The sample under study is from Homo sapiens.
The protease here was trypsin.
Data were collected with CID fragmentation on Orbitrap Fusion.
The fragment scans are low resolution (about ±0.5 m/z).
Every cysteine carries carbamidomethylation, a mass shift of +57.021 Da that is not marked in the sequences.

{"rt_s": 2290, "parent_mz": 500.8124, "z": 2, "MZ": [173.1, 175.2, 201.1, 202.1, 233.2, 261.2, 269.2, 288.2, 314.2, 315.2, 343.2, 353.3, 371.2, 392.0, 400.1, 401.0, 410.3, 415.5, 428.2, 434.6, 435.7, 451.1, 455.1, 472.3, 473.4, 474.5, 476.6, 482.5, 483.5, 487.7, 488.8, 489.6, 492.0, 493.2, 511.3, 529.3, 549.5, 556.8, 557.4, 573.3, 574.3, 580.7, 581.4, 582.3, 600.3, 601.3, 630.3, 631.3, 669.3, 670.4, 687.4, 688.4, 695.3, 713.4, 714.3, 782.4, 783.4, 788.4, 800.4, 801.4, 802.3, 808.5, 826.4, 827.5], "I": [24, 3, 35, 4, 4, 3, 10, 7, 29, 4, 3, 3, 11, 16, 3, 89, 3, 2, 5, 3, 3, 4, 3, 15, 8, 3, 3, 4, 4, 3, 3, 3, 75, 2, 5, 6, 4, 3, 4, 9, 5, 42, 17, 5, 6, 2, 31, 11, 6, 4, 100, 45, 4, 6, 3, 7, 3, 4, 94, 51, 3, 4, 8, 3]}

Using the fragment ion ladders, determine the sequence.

Precursor at m/z 500.8124 and 2+, hence neutral mass 999.610 Da.

y ladder (C-terminus first), start = water + proton (19.018):
y1 175.2: +156.2 = R
y2 288.2: +113.0 = L/I
y4 472.3: +184.1 = possibly A + L/I, or P + S
y5 573.3: +101.0 = T
y6 630.3: +57.0 = G
y7 687.4: +57.1 = G
y8 800.4: +113.0 = L/I
Mass difference, last y ion to MH+: 200.2 = possibly A + E, or L/I + S, or T + V

b ions, from the N-terminus, starting at a proton (1.007):
b2 201.1: +200.1 = possibly A + E, or L/I + S, or T + V
b3 314.2: +113.1 = L/I
b4 371.2: +57.0 = G
b5 428.2: +57.0 = G
b6 529.3: +101.1 = T
b7 600.3: +71.0 = A
b8 713.4: +113.1 = L/I
b9 826.4: +113.0 = L/I
Difference between MH+ less water and the last b ion: 156.2 = R

So far the sequence reads [200.1 Da]LGGTALLR, with masses in place of the unread parts. L stands for leucine or isoleucine, which have the same mass.

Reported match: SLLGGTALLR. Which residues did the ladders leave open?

- SL: calculated 200.116, observed 200.1
Whole peptide: calculated 999.608 Da, measured 999.610.

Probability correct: 99%
Fragment ions: y1+ at 175.2; y2+ at 288.2; y4+ at 472.3; y5+ at 573.3; y6+ at 630.3; y7+ at 687.4; y8+ at 800.4; y8++ at 401.0; b2+ at 201.1; b3+ at 314.2; b4+ at 371.2; b5+ at 428.2; b6+ at 529.3; b7+ at 600.3; b8+ at 713.4; b9+ at 826.4; y8-H2O+ at 782.4; y8-H2O++ at 392.0; b6-H2O+ at 511.3; b8-H2O+ at 695.3; b9-H2O+ at 808.5; a2+ at 173.1; a4+ at 343.2; p-H2O++ at 492.0; b7+ iso1 at 601.3; y6+ iso1 at 631.3; y7+ iso1 at 688.4; b8+ iso1 at 714.3; y8+ iso1 at 801.4; b9+ iso1 at 827.5